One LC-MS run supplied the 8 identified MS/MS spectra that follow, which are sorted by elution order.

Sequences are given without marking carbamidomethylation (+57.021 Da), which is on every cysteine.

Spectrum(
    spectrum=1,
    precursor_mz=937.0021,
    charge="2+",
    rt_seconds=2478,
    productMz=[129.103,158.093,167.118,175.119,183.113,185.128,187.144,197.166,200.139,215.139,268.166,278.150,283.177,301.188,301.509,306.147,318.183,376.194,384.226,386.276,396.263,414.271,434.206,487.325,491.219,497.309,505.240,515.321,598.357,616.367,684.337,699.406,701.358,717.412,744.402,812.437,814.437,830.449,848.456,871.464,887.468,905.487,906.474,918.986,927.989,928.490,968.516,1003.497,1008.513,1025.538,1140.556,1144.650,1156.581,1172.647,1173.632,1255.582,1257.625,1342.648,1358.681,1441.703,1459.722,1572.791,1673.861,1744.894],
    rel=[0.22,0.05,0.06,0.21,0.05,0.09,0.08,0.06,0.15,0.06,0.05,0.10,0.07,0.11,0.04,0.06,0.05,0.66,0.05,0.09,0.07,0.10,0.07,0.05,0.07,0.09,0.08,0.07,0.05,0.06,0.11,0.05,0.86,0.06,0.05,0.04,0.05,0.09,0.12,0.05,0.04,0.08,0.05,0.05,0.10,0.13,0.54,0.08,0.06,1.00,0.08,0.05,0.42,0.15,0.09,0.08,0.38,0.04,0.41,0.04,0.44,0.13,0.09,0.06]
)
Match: KATLTTTMGPGIPLDSNR (99%)
Molecular formula: C79H137N23O27S; Monoisotopic mass: 1871.9775 Da; Observed mass: 1871.990 Da; Order not fixed by the main ion series: P13-L14, S16-N17
Explained peaks:
* 158.093 = y1-NH3+
* 175.119 = y1+
* 183.113 = b2-NH3+
* 187.144 = int. TL-CO
* 200.139 = b2+
* 215.139 = int. TL
* 268.166 = int. PGI
* 283.177 = b3-H2O+
* 301.188 = b3+
* 376.194 = y3+
* 386.276 = a4+
* 396.263 = b4-H2O+
* 414.271 = b4+
* 487.325 = a5+
* 491.219 = y4+
* 497.309 = b5-H2O+
* 515.321 = b5+
* 598.357 = b6-H2O+
* 616.367 = b6+
* 684.337 = y6-NH3+
* 699.406 = b7-H2O+
* 701.358 = y6+
* 717.412 = b7+
* 814.437 = y7+
* 830.449 = b8-H2O+
* 848.456 = b8+
* 871.464 = y8+
* 887.468 = b9-H2O+
* 927.989 = prec-H2O++
* 928.490 = prec-NH3++
* 968.516 = y9+
* 1008.513 = y10-NH3+
* 1025.538 = y10+
* 1156.581 = y11+
* 1257.625 = y12+
* 1358.681 = y13+
* 1441.703 = y14-H2O+
* 1459.722 = y14+
* 1673.861 = y16+
* 1744.894 = y17+

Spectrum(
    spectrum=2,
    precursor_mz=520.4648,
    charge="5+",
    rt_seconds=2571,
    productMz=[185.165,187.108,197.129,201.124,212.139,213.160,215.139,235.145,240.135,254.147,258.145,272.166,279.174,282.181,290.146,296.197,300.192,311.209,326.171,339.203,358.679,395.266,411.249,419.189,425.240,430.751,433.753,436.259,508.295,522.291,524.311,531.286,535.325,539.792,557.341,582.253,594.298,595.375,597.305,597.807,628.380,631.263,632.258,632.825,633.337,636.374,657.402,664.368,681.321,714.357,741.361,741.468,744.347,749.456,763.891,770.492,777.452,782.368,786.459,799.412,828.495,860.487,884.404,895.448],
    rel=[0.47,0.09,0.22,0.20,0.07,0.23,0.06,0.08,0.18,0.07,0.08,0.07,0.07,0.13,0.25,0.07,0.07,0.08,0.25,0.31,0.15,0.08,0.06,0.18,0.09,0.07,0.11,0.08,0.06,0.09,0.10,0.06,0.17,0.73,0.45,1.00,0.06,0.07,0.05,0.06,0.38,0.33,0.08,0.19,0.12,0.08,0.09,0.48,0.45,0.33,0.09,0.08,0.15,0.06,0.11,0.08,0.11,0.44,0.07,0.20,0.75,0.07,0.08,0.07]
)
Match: ACRDAGIASVAVYADPDRDALHVR (90%)
Molecular formula: C109H176N36O36S; Monoisotopic mass: 2597.2769 Da; Observed mass: 2597.288 Da; Order not fixed by the main ion series: A1-G6, A8-V10, P16-D17, R18-D19, A20-L21, H22-R24
Explained peaks:
* 240.135 = int. ASV-H2O
* 258.145 = int. ASV
* 411.249 = y3+
* 425.240 = y7-NH3++
* 433.753 = y7++
* 539.792 = y9++
* 595.375 = y5+
* 597.305 = y10++
* 597.807 = y10++ iso1
* 631.263 = b6+
* 632.825 = y11++
* 714.357 = y12++
* 744.347 = b7+
* 763.891 = y13++
* 799.412 = y14++
* 884.404 = b9-H2O+
Probably mixed in: VLSIAPTIAR (2+), giving b2+ 213.160, b3+ 300.192, y5+ 557.341, y6+ 628.380, y7+ 741.468, y8+ 828.495

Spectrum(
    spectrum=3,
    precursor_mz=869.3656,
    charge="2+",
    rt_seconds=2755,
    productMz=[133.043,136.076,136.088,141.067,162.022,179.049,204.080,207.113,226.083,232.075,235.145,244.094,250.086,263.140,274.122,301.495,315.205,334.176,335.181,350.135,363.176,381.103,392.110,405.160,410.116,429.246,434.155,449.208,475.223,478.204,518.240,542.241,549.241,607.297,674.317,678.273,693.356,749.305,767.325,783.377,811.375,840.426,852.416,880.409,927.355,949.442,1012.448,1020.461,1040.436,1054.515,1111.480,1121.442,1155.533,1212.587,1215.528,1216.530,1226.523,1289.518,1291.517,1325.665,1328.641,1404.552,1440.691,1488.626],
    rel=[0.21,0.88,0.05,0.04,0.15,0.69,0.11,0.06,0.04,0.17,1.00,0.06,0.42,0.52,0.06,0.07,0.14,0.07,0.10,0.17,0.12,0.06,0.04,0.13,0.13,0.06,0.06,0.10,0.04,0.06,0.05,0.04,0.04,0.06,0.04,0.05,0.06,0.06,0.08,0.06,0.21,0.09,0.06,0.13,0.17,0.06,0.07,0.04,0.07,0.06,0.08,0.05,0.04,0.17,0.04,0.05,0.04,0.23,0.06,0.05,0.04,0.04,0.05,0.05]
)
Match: VYADPAGHPFCLCAC (99%)
Molecular formula: C75H108N20O22S3; Monoisotopic mass: 1736.7109 Da; Observed mass: 1736.717 Da; Order not fixed by the main ion series: V1-Y2, P5-A6, P9-C11
Explained peaks:
* 133.043 = imm C(cam)
* 136.076 = imm Y
* 179.049 = y1+
* 232.075 = y2-H2O+
* 235.145 = a2+
* 250.086 = y2+
* 263.140 = b2+
* 274.122 = int. CL
* 334.176 = b3+
* 350.135 = int. YAD
* 363.176 = int. PAGH
* 392.110 = y3-H2O+
* 405.160 = int. PFC
* 410.116 = y3+
* 434.155 = int. CLC
* 449.208 = b4+
* 518.240 = int. PFCL
* 607.297 = int. PAGHPF
* 674.317 = b7+
* 678.273 = int. PFCLC
* 783.377 = a8+
* 811.375 = b8+
* 927.355 = y7+
* 1121.442 = y9+
* 1215.528 = b11+
* 1216.530 = b11+ iso1
* 1289.518 = y11+
* 1404.552 = y12+

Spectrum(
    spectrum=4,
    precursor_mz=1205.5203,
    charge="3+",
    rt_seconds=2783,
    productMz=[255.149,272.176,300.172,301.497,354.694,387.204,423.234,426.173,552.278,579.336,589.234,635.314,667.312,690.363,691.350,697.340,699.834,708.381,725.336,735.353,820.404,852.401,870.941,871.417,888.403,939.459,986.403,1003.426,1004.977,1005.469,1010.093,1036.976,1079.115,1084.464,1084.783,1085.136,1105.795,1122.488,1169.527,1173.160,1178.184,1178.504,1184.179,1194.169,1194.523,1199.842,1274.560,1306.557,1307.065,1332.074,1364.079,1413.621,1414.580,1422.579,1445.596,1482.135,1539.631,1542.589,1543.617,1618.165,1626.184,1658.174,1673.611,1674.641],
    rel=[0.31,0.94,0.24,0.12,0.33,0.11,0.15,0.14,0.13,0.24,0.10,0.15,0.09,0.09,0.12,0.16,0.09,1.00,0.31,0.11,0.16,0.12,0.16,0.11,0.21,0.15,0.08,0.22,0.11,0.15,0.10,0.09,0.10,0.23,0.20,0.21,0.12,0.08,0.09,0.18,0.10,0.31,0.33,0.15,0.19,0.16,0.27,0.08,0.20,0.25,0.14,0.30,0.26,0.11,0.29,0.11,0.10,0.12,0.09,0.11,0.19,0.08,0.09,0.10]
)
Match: WISSNHYDCSYEMHTGLAEM(ox)YVTDERFTR (90%)
Molecular formula: C156H224N42O52S3; Monoisotopic mass: 3613.5337 Da; Observed mass: 3613.539 Da; Order not fixed by the main ion series: W1-I2, S4-H6, C9-E12, H14-T15, G16-E19, M20-D24, F27-R29
Explained peaks:
* 272.176 = a2+
* 300.172 = b2+
* 354.694 = y5++
* 387.204 = b3+
* 423.234 = y3+
* 426.173 = int. SSNH
* 579.336 = y4+
* 635.314 = y10-CH4SO++
* 667.312 = y10++
* 690.363 = y5-H2O+
* 691.350 = y5-NH3+
* 697.340 = a6+
* 708.381 = y5+
* 725.336 = b6+
* 820.404 = y14-CH4SO++
* 852.401 = y14++
* 888.403 = b7+
* 986.403 = b8-NH3+
* 1003.426 = b8+
* 1004.977 = y17-CH4SO++
* 1036.976 = y17++
* 1105.795 = y27+++
* 1184.179 = prec-CH4SO+++
* 1199.842 = prec-NH3+++
* 1274.560 = y21-CH4SO++
* 1306.557 = y21++
* 1307.065 = y21++ iso1
* 1332.074 = y22-CH4SO++
* 1364.079 = y22++
* 1445.596 = y23++
* 1542.589 = b12+
* 1626.184 = y27-CH4SO++
* 1658.174 = y27++
* 1673.611 = b13+

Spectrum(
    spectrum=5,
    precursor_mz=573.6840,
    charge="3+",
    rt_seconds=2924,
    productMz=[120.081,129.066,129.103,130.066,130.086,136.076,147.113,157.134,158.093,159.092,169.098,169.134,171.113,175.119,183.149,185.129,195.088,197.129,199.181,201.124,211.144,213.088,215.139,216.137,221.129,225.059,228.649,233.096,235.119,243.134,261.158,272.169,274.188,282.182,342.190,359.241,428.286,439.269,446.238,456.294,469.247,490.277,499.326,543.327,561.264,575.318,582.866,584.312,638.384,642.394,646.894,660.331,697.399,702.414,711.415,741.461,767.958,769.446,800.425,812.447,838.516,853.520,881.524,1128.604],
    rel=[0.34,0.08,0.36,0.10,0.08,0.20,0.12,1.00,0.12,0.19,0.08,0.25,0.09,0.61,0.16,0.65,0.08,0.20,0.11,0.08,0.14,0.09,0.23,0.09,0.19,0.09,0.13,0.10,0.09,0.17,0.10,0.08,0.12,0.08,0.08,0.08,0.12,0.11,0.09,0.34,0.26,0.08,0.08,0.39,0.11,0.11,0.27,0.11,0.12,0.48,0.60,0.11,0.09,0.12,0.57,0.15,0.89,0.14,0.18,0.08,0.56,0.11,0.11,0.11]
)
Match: ALLEQGRIPVVSPIAR (99%)
Molecular formula: C77H135N23O21; Monoisotopic mass: 1718.0203 Da; Observed mass: 1718.030 Da; Order not fixed by the main ion series: A1-L2, G6-I8, I14-A15
Explained peaks:
* 157.134 = a2+
* 158.093 = y1-NH3+
* 169.134 = int. PV-CO
* 175.119 = y1+
* 183.149 = int. IP-CO
* 185.129 = b2+
* 197.129 = int. PV
* 211.144 = int. IP
* 215.139 = int. LE-CO
* 228.649 = y4++
* 243.134 = int. LE
* 272.169 = y5++
* 282.182 = int. PIA
* 342.190 = int. QGR
* 359.241 = y3+
* 439.269 = y4-NH3+
* 456.294 = y4+
* 543.327 = y5+
* 582.866 = y11++
* 638.384 = y12-NH3++
* 642.394 = y6+
* 646.894 = y12++
* 702.414 = y13-H2O++
* 711.415 = y13++
* 741.461 = y7+
* 767.958 = y14++
* 838.516 = y8+
* 881.524 = b8+

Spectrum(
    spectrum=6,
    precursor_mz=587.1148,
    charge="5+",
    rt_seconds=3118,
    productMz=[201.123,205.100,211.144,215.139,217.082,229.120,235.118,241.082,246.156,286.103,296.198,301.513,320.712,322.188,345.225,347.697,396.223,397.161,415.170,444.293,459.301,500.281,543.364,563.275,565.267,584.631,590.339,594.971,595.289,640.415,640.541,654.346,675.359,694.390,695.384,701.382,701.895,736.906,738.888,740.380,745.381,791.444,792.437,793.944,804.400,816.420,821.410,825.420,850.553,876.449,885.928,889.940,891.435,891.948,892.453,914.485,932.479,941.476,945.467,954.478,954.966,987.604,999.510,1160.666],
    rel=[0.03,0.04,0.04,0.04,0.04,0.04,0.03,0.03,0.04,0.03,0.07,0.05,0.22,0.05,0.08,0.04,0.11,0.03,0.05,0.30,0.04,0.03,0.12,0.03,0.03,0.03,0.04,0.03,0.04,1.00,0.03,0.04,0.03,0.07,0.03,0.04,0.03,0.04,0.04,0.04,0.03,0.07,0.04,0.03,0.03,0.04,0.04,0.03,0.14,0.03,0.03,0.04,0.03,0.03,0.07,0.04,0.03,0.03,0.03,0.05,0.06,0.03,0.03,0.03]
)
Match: SSEELIRAEETTLAHNYHPLPVVVAR (90%)
Molecular formula: C129H207N37O41; Monoisotopic mass: 2930.5250 Da; Observed mass: 2930.538 Da; Order not fixed by the main ion series: S1-L13, H15-N16, P19-L20, A25-R26
Explained peaks:
* 211.144 = int. PL
* 215.139 = int. TL
* 217.082 = int. SE
* 235.118 = int. HP
* 246.156 = y2+
* 286.103 = b3-H2O+
* 296.198 = int. PVV
* 320.712 = y6++
* 322.188 = int. LAH
* 345.225 = y3+
* 415.170 = int. HNY
* 444.293 = y4+
* 543.364 = y5+
* 640.415 = y6+
* 701.382 = y12++
* 736.906 = y13++
* 825.420 = b15-H2O++
* 850.553 = y8+
* 891.435 = b16++
* 987.604 = y9+

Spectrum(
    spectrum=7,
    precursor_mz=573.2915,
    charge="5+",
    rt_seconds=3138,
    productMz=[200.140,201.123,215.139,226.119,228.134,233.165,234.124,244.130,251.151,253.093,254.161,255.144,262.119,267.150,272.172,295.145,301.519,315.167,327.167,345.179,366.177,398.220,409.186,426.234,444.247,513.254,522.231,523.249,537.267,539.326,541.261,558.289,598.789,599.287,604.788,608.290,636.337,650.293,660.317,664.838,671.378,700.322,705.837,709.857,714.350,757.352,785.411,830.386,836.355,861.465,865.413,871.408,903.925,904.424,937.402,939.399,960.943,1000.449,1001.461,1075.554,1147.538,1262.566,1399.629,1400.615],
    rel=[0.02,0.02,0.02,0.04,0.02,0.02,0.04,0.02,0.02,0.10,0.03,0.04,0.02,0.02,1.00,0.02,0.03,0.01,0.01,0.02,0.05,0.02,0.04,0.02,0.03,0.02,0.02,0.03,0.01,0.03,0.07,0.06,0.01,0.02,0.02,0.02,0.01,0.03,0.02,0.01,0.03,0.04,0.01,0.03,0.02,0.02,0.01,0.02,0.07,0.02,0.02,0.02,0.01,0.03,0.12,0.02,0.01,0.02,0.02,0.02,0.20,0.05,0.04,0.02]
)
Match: DKTVNINFFIHDPITGEQYSRDPR (90%)
Molecular formula: C127H192N36O40; Monoisotopic mass: 2861.4097 Da; Observed mass: 2861.421 Da; Order not fixed by the main ion series: D1-K2, F8-D12, P13-I14, T15-D22, P23-R24
Explained peaks:
* 200.140 = int. NI-CO
* 201.123 = int. TV
* 215.139 = int. IT
* 226.119 = b2-H2O+
* 228.134 = int. NI
* 234.124 = int. NF-CO
* 244.130 = b2+
* 251.151 = int. IH
* 253.093 = int. HD
* 254.161 = y2-H2O+
* 255.144 = y2-NH3+
* 262.119 = int. NF
* 267.150 = int. FF-CO
* 272.172 = y2+
* 295.145 = int. FF
* 315.167 = int. TVN
* 327.167 = b3-H2O+
* 345.179 = b3+
* 366.177 = int. IHD
* 398.220 = int. FIH
* 409.186 = int. NFF
* 426.234 = b4-H2O+
* 444.247 = b4+
* 522.231 = int. YSRD
* 541.261 = b5-NH3+
* 558.289 = b5+
* 604.788 = y10++
* 671.378 = b6+
* 709.857 = y12++
* 714.350 = b12-NH3++
* 785.411 = b7+
* 904.424 = y7-NH3+

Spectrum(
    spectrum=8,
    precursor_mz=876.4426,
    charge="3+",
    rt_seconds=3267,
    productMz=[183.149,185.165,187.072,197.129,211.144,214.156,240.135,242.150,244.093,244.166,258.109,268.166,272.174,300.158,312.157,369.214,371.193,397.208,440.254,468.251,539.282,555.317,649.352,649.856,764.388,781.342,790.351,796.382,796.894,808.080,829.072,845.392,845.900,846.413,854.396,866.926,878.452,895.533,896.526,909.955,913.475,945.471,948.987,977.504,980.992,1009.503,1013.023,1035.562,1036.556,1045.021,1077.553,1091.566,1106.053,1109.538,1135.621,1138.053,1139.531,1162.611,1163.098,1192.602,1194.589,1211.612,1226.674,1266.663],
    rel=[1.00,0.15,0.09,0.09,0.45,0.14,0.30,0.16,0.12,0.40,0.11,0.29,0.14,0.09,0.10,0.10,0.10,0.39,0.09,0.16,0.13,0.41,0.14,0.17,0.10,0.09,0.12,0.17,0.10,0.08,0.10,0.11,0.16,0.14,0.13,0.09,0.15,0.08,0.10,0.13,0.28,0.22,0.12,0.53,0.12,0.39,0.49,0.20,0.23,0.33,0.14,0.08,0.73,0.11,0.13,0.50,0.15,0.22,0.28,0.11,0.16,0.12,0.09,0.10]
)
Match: AAPLGEAGAAQVGSAFYSFSPAM(ox)VRR (90%)
Molecular formula: C116H179N33O35S; Monoisotopic mass: 2626.2962 Da; Observed mass: 2626.306 Da; Order not fixed by the main ion series: A1-P3, Q11-V12, G13-R26
Explained peaks:
* 240.135 = b3+
* 258.109 = int. GEA
* 268.166 = int. PLG
* 300.158 = int. LGE
* 371.193 = int. LGEA
* 397.208 = int. PLGE
* 539.282 = b6+
* 764.388 = y14-CH4SO++
* 796.382 = y14++
* 909.955 = y16++
* 913.475 = y17-CH4SO++
* 945.471 = y17++
* 948.987 = y18-CH4SO++
* 977.504 = y19-CH4SO++
* 980.992 = y18++
* 1009.503 = y19++
* 1013.023 = y20-CH4SO++
* 1036.556 = b12+
* 1045.021 = y20++
* 1106.053 = y22-CH4SO++
* 1109.538 = y21++
* 1138.053 = y22++
* 1194.589 = y23++
* 1211.612 = y10-H2O+

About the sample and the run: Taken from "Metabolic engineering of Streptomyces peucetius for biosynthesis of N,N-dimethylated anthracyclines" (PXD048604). Material from Streptomyces peucetius subsp. caesius was analysed. Enzyme used for proteolysis: trypsin. Tandem mass spectra were obtained on Q Exactive HF by means of HCD fragmentation.